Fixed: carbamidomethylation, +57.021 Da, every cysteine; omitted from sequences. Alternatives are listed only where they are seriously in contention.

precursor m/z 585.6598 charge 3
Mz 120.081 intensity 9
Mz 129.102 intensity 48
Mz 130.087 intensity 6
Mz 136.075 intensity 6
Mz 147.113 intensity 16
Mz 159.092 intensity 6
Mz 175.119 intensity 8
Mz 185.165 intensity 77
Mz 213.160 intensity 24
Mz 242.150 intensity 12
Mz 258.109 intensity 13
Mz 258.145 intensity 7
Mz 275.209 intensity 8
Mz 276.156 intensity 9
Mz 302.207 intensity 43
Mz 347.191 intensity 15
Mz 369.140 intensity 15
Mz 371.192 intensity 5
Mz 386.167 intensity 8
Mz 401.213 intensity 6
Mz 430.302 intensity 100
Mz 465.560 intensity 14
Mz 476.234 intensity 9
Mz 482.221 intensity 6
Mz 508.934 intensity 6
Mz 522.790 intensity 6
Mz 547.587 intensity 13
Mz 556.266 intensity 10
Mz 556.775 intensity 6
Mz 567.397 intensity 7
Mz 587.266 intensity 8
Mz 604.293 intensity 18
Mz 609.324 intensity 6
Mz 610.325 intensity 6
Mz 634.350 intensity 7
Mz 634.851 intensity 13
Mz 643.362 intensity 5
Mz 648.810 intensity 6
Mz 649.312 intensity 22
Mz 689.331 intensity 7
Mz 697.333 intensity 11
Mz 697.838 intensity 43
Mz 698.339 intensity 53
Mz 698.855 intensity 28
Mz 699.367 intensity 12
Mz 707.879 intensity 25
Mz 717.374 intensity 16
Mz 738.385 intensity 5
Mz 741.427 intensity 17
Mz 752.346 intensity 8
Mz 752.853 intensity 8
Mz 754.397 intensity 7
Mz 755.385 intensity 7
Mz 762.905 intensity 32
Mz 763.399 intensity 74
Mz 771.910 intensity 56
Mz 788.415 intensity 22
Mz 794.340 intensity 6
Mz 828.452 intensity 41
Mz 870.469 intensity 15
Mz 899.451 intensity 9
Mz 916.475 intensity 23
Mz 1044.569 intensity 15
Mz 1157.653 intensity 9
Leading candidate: VLQEQLKQALQEAEK - very strong, 99%
Modifications: none | Calculated mass: 1753.9574 Da | Share of listed intensity explained: 55% | Bonds covered: 14 of 14
Labelled peaks: 129.102 -> y1-H2O; 130.087 -> y1-NH3; 147.113 -> y1; 185.165 -> a2; 213.160 -> b2; 242.150 -> internal LQ; 258.109 -> internal QE; 258.145 -> y2-H2O; 276.156 -> y2; 347.191 -> y3; 371.192 -> internal LQE; 386.167 -> internal QEQ; 476.234 -> y4; 522.790 -> y9++; 587.266 -> y5-NH3; 604.293 -> y5; 634.350 -> y11-H2O++; 634.851 -> y11-NH3++; 643.362 -> y11++; 699.367 -> y6-H2O; 707.879 -> y12++; 717.374 -> y6; 762.905 -> y13-H2O++; 763.399 -> y13-NH3++; 771.910 -> y13++; 788.415 -> y7; 828.452 -> y14++; 899.451 -> y8-NH3; 916.475 -> y8; 1044.569 -> y9; 1157.653 -> y10

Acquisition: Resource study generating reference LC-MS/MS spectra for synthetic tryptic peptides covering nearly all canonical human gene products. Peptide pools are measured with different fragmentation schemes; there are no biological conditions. The sample: run type: standard. Ions fragmented via HCD. No biological sample was used; the peptides were synthesised.